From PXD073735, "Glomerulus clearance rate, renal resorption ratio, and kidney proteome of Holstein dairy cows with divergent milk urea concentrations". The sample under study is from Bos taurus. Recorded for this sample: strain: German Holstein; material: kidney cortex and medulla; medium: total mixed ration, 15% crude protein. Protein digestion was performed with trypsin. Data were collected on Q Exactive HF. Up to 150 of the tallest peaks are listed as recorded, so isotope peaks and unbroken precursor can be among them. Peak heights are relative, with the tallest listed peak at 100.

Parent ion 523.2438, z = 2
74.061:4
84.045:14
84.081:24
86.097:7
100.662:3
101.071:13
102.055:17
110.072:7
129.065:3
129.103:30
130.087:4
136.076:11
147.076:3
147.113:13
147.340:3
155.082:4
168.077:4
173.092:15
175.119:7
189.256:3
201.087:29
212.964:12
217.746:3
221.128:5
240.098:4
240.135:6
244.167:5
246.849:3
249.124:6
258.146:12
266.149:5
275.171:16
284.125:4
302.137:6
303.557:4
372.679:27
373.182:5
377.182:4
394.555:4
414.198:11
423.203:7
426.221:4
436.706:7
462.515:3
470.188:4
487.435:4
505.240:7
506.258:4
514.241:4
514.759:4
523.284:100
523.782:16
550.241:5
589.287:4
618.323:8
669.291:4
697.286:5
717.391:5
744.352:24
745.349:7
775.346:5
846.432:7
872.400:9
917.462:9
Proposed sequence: AETPQEDGAK (90%)
Modifications: none
Formula: C42H68N12O19
Error: +0.6 ppm
Share of listed intensity explained: 47%
Cleavages seen: 4 of 9
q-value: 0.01
Protein: E3 ubiquitin-protein ligase TRIM56 (TRIM56, A0AAA9SZH9)
Position in protein: 424-433
Residues the ladder does not order: A1-E2, P4-D7, G8-A9
Fragment matches: y1 = 147.113, y3 = 275.171, y7 = 744.352, y7(2+) = 372.679, y8(2+) = 423.203, b2 = 201.087, b3 = 302.137, y1-18 = 129.103, y1-17 = 130.087, y3-17 = 258.146, y8-18(2+) = 414.198, b3-18 = 284.125, a2 = 173.092, precursor-18(2+) = 514.241, int. PQED = 470.188, immonium T = 74.061, immonium E-18 = 84.045, immonium K-17 = 84.081, immonium Q = 101.071, immonium E = 102.055, y7(2+) isotope = 373.182, y7 isotope = 745.349